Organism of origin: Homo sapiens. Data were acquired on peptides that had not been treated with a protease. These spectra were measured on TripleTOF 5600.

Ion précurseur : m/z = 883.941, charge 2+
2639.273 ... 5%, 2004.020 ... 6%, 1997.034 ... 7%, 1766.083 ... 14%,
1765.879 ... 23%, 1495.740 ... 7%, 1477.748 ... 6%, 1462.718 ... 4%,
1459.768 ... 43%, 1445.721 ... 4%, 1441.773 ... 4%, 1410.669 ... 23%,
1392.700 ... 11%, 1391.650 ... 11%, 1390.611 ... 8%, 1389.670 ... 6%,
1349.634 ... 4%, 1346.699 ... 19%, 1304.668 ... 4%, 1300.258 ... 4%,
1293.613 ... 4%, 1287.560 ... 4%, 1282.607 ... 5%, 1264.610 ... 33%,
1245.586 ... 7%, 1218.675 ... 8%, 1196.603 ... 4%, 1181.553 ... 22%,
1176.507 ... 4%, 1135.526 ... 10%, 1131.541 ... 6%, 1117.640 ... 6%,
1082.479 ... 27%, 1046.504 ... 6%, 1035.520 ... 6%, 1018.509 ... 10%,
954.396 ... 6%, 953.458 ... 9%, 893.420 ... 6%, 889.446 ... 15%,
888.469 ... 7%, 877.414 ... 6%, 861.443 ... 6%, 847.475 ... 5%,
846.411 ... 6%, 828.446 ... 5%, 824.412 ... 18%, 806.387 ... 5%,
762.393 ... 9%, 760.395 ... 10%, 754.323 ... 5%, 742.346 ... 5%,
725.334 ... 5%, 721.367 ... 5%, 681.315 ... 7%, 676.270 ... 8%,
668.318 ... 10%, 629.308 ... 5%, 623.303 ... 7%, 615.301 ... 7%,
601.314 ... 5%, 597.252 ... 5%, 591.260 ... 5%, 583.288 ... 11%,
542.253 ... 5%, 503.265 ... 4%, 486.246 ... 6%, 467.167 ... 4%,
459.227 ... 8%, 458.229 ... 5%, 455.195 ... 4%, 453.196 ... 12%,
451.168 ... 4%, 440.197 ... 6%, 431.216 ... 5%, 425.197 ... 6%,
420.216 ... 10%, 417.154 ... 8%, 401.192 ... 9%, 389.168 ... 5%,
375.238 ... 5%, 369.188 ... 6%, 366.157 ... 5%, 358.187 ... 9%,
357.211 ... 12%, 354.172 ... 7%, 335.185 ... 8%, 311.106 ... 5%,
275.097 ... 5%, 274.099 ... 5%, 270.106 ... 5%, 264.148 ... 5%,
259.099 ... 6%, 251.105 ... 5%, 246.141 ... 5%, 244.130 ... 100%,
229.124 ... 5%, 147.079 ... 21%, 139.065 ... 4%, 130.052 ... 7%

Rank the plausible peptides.
KYQM(ox)TGVEEVTQIPQ (confidence 99%)

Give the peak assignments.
{"y1-NH3": 130.052, "y1": 147.079, "y2": 244.130, "y3": 357.211, "b3": 420.216, "int. EVTQ": 458.229, "b4-CH4SO": 503.265, "b10^2": 591.260, "b5": 668.318, "b6": 725.334, "b7-CH4SO": 760.395, "b13^2": 762.393, "b7-H2O": 806.387, "b7": 824.412, "b8-CH4SO": 889.446, "b8": 953.458, "b9": 1082.479, "b10": 1181.553, "b11-H2O": 1264.610, "b11": 1282.607, "b12-H2O": 1392.700, "b12": 1410.669, "b13-CH4SO": 1459.768}

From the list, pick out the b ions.
b3, b5, b6, b7, b8, b9, b10, b11, b12 and b13.

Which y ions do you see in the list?
y1, y2 and y3.

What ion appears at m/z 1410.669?
m/z: 1410.669 | Ion: b12 | Description: the first 12 residues (KYQMTGVEEVTQ), charge 1+